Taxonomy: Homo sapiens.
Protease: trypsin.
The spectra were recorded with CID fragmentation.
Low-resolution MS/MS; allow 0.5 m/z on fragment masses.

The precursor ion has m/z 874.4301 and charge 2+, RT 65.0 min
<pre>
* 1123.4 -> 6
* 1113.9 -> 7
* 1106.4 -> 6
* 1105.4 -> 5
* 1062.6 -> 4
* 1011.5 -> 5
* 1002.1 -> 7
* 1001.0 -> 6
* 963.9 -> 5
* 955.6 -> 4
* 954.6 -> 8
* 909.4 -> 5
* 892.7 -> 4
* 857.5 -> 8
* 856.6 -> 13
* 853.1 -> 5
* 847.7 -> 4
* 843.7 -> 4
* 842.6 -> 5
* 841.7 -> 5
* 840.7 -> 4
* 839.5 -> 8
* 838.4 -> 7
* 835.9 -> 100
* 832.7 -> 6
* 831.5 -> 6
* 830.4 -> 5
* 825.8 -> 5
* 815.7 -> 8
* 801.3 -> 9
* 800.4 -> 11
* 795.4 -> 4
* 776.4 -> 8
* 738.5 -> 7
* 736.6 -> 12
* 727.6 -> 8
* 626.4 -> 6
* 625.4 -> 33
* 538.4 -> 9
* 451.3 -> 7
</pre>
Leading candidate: YIC(+57.02)DNQDTISSK(+304.21) (prob. 0.99)
Error: +2.1 ppm | Share of listed intensity explained: 34% | Bond coverage: 7 of 11 | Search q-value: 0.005 | Protein's organism: Bos taurus | Residues the ladder does not order: Y1-I2, C3-Q6
Peak labels:
y1	451.3
y2	538.4
y3	625.4
y3 M+1	626.4
y10++	736.6
y4	738.5
b6-H2O	776.4
y5	839.5
y5 M+1	840.7
b7	909.4
y6	954.6
y6 M+1	955.6
b9-H2O	1105.4
b9-NH3	1106.4
b9	1123.4